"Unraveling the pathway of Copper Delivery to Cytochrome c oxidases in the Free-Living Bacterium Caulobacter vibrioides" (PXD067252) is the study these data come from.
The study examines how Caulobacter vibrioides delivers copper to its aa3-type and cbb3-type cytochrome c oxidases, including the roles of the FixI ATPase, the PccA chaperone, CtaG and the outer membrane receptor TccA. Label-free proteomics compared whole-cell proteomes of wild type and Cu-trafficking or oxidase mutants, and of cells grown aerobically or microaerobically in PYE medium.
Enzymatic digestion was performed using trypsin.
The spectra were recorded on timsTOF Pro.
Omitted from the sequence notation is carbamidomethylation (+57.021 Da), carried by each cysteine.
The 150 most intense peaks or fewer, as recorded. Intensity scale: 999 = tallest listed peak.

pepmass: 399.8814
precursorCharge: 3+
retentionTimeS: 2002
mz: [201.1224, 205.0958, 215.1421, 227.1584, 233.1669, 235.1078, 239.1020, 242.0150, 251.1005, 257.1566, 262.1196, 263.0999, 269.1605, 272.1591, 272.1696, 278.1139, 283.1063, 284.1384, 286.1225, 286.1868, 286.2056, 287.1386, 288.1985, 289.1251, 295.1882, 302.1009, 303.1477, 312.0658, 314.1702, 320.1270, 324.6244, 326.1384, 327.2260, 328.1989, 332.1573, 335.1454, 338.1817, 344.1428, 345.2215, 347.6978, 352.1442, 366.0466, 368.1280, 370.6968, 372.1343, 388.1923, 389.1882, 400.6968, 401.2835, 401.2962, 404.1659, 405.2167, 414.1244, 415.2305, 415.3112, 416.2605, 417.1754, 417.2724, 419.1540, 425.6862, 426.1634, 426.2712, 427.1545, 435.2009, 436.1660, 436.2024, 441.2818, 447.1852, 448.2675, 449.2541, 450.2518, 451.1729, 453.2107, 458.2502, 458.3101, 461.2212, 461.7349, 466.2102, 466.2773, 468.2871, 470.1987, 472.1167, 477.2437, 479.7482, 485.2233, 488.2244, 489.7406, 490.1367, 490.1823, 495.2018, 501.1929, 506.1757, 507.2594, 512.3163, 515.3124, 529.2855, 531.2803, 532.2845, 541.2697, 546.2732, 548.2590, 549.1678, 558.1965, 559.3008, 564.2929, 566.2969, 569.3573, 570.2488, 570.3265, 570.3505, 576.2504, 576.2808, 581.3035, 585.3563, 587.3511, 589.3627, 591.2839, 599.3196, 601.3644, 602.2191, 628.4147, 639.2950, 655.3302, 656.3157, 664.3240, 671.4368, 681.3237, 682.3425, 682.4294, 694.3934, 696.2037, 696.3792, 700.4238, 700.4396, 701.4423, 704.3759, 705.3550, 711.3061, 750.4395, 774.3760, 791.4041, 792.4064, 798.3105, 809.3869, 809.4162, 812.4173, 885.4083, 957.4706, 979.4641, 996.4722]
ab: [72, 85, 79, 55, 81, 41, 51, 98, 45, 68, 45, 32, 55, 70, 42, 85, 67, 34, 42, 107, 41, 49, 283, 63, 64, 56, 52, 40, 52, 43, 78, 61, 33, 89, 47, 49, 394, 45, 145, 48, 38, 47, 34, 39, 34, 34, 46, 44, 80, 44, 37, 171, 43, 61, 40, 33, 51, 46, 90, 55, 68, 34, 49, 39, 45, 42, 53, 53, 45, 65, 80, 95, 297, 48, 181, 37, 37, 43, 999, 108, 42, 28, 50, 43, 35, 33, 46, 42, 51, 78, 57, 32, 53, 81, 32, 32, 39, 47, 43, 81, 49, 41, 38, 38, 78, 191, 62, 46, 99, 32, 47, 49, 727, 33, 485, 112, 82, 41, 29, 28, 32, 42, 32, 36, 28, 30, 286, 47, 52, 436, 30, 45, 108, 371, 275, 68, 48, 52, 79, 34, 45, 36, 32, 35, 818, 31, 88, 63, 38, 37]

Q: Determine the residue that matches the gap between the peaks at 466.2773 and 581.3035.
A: With a residue mass of 115.0269, aspartate (D) matches the gap of 115.0262.

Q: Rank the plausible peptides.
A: ALGFDIDYRK, 99%

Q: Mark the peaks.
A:
286.1868,y_2-NH3
320.1270,GFD internal
344.1428,DID internal
347.6978,y_5 2+
405.2167,y_6 2+
435.2009,DYR internal
448.2675,y_3-H2O
449.2541,y_3-NH3
466.2773,y_3
507.2594,y_8 2+
581.3035,y_4
599.3196,b_6-H2O
694.3934,y_5
791.4041,y_6-H2O
792.4064,y_6-H2O isotope
809.4162,y_6
996.4722,y_8-NH3

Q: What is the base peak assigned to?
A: What appears at m/z 466.2773 is y_3, namely the last 3 residues (YRK), charge 1+.

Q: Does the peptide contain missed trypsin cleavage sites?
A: n = 1; after R9.